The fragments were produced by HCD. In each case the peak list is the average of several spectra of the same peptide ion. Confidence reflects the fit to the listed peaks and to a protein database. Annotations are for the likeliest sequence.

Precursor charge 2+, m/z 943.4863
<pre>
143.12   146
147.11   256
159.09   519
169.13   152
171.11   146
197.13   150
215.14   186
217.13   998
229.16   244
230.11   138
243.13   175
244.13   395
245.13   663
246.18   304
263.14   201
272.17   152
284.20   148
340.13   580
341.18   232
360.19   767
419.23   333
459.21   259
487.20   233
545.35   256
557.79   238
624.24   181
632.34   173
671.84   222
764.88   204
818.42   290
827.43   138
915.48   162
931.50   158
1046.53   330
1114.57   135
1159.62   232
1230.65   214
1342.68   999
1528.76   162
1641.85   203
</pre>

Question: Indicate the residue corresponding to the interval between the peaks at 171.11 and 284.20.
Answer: The difference is 113.09, which corresponds to leucine or isoleucine (L/I), residue mass 113.08.

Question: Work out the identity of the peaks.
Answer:
147.11  y_1
419.23  y_4
632.34  y_6
818.42  y_7
931.50  y_8
1046.53  y_9
1159.62  y_10
1230.65  y_11
171.11  b_2
284.20  b_3
671.84  y_12-NH3 2+
143.12  a_2
159.09  imm. W

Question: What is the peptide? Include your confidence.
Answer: GILENEAIDIWNVTNGK (99%)

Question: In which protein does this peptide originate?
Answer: Aspartate 1-decarboxylase (panD, P0A790), residues 37 to 53.

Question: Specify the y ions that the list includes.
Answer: y1, y4, y6, y7, y8, y9, y10 and y11.

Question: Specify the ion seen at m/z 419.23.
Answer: m/z 419.23 is identified as y_4, representing the last 4 residues (TNGK), charge 1+.